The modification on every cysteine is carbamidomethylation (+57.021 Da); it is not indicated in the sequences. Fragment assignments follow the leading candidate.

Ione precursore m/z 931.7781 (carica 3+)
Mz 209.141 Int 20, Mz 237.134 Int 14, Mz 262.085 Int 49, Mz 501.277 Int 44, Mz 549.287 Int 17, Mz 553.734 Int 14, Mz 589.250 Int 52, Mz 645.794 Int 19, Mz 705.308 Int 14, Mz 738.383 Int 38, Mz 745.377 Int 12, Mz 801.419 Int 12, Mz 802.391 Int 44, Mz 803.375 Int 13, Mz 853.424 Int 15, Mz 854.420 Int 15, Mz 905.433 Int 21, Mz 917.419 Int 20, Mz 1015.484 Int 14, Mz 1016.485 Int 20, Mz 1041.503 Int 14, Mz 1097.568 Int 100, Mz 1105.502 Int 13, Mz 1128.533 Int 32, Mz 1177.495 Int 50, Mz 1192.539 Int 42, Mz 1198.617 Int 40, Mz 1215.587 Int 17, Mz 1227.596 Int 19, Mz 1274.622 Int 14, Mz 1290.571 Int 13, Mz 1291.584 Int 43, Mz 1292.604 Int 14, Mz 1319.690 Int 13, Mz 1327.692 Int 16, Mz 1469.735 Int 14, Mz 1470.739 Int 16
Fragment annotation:
| m/z | ion |
|---|---|
| 501.28 | y4+ |
| 745.38 | y6+ |
| 802.39 | y7+ |
| 917.42 | y8+ |
| 1105.50 | y10+ |
| 1192.54 | y11+ |
| 1291.58 | y12+ |
| 262.09 | b2+ |
| 803.38 | b8+ |
| 1177.50 | b12+ |
| 1290.57 | b13+ |
| 853.42 | y8-CH4SO+ |
| 1041.50 | y10-CH4SO+ |
| 1128.53 | y11-CH4SO+ |
| 1227.60 | y12-CH4SO+ |
| 854.42 | y8-CH4SO+ iso1 |
Leading candidate: NM[+15.9949]ITGAAQMDGAILVVSSTDGPM[+15.9949]PQTR
Probability: 0.90
Alternative assignments: n/a
Modified residues: oxidation on M2 and oxidation on M23
Molecular formula: C114H193N33O42S3
Explained intensity: 47%
Cleavages seen: 11 of 26
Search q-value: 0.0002
Measured neutral mass: 2792.312 Da

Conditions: The sample: organism: biofilm bacterial community (Sphingomonas, Caulobacter, Acidovorax); material: biofilm scraped from pool wall; setting: storage pool for radioactive materials in a nuclear facility. Digestion enzyme: trypsin. The instrument in this experiment was Q Exactive HF.